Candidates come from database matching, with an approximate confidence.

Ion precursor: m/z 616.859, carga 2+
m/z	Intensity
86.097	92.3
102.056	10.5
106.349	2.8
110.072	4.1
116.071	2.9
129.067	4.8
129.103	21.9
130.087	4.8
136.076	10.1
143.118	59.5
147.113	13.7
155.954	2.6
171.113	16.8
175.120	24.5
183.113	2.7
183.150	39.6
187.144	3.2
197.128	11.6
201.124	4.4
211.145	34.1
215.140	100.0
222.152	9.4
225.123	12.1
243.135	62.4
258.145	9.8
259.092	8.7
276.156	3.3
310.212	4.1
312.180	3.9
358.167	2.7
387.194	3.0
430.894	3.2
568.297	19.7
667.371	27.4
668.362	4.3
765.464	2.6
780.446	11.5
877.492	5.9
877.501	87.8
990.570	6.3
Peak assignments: 175.12 (y1 +R), 312.18 (y2 +H), 568.30 (y4 +QQ), 667.37 (y5 +V), 780.45 (y6 +L), 877.50 (y7 +P), 990.57 (y8 +L), 243.14 (b2 +EI), 225.12 (b2-H2O), 102.06 (a1), 215.14 (a2), 183.15 (LP-CO internal), 211.15 (LP internal), 310.21 (PLV internal), 86.10 (immonium L/I), 110.07 (immonium H)
Best match: EILPLVQQHR (confident)
Mods: none | Elemental formula: C55H93N17O15 | Calculated mass: 1231.7037 Da | Backbone bonds with an ion: 7 of 9 | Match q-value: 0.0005 | Protein: Biotin carboxylase (SMACR_09567, A0A8S8ZG96) | Protein positions: 1259-1268 | Taxon: Sordaria macrospora | Observed mass: 1231.703 Da

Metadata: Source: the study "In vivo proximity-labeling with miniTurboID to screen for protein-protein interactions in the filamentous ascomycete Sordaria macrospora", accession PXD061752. The sample derives from Sordaria macrospora. Experimental condition: material: mycelium, biotin affinity-enriched proteins; medium: Biomalt maize medium. Protease used: trypsin. Instrument of acquisition: Q Exactive HF. Fragment m/z values are singly charged equivalents where a charge could be assigned, and as recorded otherwise.